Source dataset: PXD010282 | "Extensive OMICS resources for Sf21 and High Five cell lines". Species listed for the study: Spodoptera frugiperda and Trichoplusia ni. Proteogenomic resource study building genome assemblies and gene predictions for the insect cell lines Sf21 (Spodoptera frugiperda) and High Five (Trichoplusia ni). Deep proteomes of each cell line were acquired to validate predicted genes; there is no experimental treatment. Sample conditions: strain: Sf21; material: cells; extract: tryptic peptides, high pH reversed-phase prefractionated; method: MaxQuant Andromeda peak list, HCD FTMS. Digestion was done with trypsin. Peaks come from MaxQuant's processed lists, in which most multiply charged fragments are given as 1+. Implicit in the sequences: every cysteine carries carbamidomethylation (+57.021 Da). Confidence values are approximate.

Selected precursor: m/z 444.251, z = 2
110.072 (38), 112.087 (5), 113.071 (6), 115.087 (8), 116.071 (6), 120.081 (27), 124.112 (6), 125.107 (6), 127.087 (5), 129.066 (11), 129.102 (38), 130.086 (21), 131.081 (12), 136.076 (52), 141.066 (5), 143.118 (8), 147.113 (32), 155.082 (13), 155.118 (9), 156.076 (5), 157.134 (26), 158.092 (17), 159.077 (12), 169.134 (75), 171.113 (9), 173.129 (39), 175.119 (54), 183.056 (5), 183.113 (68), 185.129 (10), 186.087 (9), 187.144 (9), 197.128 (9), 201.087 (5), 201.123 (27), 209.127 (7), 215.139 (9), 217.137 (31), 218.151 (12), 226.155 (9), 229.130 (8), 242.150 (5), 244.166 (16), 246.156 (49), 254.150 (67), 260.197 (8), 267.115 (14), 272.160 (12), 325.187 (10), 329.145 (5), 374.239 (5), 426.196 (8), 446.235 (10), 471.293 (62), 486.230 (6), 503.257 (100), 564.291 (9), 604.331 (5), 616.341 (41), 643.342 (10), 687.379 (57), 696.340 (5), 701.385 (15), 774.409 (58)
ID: LSALGAEAR
Reliability: 0.99
Competing matches: -
Calculated mass: 886.4872 Da
Explained intensity: 55%
Residues the ladder does not order: A6-E7
Ion assignments:
110.072 38 ?
112.087 5 imm. R-NH3
113.071 6 ?
115.087 8 ?
116.071 6 ?
120.081 27 ?
124.112 6 ?
125.107 6 ?
127.087 5 ?
129.066 11 internal-GA
129.102 38 ?
130.086 21 ?
131.081 12 internal-SA-CO
136.076 52 ?
141.066 5 internal-SA-H2O
143.118 8 internal-LG-CO
147.113 32 ?
155.082 13 ?
155.118 9 ?
156.076 5 ?
157.134 26 internal-AL-CO
158.092 17 y1-NH3+
159.077 12 internal-SA
169.134 75 ?
171.113 9 internal-LG
173.129 39 a2+
175.119 54 y1+
183.056 5 ?
183.113 68 b2-H2O+
185.129 10 internal-AL
186.087 9 ?
187.144 9 ?
197.128 9 ?
201.087 5 internal-AE
201.123 27 b2+
209.127 7 ?
215.139 9 ?
217.137 31 ?
218.151 12 ?
226.155 9 ?
229.130 8 y2-NH3+
242.150 5 internal-ALG
244.166 16 a3+
246.156 49 y2+
254.150 67 b3-H2O+
260.197 8 ?
267.115 14 ?
272.160 12 b3+
325.187 10 ?
329.145 5 internal-GAEA
374.239 5 ?
426.196 8 ?
446.235 10 y4+
471.293 62 ?
486.230 6 y5-NH3+
503.257 100 y5+
564.291 9 ?
604.331 5 ?
616.341 41 y6+
643.342 10 ?
687.379 57 y7+
696.340 5 ?
701.385 15 ?
774.409 58 y8+